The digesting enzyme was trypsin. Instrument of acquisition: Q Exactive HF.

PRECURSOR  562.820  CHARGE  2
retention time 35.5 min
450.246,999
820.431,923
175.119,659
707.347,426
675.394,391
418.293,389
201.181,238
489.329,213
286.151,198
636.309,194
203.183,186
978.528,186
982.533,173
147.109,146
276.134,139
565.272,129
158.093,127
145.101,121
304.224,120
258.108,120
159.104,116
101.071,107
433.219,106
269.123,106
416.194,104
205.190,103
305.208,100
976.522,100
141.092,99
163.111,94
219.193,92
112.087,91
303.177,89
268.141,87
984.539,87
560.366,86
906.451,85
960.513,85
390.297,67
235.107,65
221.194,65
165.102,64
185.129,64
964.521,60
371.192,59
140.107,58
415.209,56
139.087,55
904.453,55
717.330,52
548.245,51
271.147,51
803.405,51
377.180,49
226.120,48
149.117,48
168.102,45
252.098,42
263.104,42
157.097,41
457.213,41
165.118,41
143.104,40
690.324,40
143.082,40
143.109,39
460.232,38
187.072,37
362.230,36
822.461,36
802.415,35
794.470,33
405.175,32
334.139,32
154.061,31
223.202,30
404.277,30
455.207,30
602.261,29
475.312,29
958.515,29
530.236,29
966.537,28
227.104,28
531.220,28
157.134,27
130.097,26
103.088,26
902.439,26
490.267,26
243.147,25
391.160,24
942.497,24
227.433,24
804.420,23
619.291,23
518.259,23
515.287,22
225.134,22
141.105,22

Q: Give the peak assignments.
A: 175.119 [y1]; 303.177 [y2]; 450.246 [y3]; 565.272 [y4]; 636.309 [y5]; 707.347 [y6]; 418.293 [b1]; 489.329 [b2]; 560.366 [b3]; 675.394 [b4]; 822.461 [b5]; 158.093 [y1-NH3]; 286.151 [y2-NH3]; 433.219 [y3-NH3]; 548.245 [y4-NH3]; 690.324 [y6-NH3]; 390.297 [a1]; 794.470 [a5]; 143.082 [internal AA]; 187.072 [internal AD]; 235.107 [internal DF-CO]; 258.108 [internal AAD]; 263.104 [internal DF]; 276.134 [internal FQ]; 334.139 [internal ADF]; 391.160 [internal DFQ]; 405.175 [internal AADF]; 101.071 [imm Q]; 112.087 [imm R-NH3]

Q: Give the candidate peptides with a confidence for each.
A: (+304.21)-LAADFQR (confidence 0.99)